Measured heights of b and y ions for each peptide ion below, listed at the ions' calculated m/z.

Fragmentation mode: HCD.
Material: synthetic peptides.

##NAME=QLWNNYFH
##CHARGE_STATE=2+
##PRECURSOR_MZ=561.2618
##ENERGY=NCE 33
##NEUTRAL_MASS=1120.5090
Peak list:
156.0768	1.000 <y1>
242.1499	0.130 <b2>
303.1452	0.440 <y2>
428.2292	0.030 <b3>
440.6905	0.020 <y6^2+>
466.2085	0.160 <y3>
580.2514	0.200 <y4>
694.2944	0.370 <y5>
880.3737	0.390 <y6>
993.4577	0.040 <y7>
//

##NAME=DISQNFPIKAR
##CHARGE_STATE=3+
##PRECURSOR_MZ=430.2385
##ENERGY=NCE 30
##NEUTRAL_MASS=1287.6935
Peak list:
175.1190	0.110 <y1>
229.1183	0.150 <b2>
246.1561	0.090 <y2>
292.6976	0.130 <y5^2+>
366.2318	0.060 <y6^2+>
374.2510	0.100 <y3>
423.2532	0.090 <y7^2+>
487.2825	0.040 <y8^2+>
487.3351	0.040 <y4>
522.2797	0.060 <b9^2+>
530.7985	0.570 <y9^2+>
584.3879	1.000 <y5>
731.4563	0.240 <y6>
845.4992	0.460 <y7>
//

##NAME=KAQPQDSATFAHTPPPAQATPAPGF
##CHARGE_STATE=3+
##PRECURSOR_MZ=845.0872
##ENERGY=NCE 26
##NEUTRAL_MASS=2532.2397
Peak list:
166.0863	0.010 <y1>
223.1077	0.020 <y2>
320.1605	1.000 <y3>
328.1979	0.040 <b3>
391.1976	0.020 <y4>
488.2504	0.220 <y5>
589.2980	0.030 <y6>
668.3362	0.030 <b6>
692.3362	0.040 <b13^2+>
789.3890	0.010 <b15^2+>
873.4339	0.050 <b17^2+>
937.4632	0.050 <b18^2+>
972.9818	0.070 <b19^2+>
1023.5056	0.210 <b20^2+>
1107.5505	0.260 <b22^2+>
1383.6652	0.040 <b13>
//

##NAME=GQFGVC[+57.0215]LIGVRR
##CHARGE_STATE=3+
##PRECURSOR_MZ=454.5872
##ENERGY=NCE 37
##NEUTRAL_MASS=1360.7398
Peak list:
175.1190	0.510 <y1>
186.0873	0.560 <b2>
244.1586	0.040 <y4^2+>
300.7007	0.070 <y5^2+>
333.1557	0.020 <b3>
357.2427	0.110 <y6^2+>
430.2885	0.020 <y3>
437.2580	0.610 <y7^2+>
486.7922	0.230 <y8^2+>
487.3099	0.250 <y4>
489.2456	0.010 <b5>
515.3029	1.000 <y9^2+>
588.8372	0.810 <y10^2+>
600.3940	0.130 <y5>
713.4781	0.060 <y6>
873.5087	0.120 <y7>
//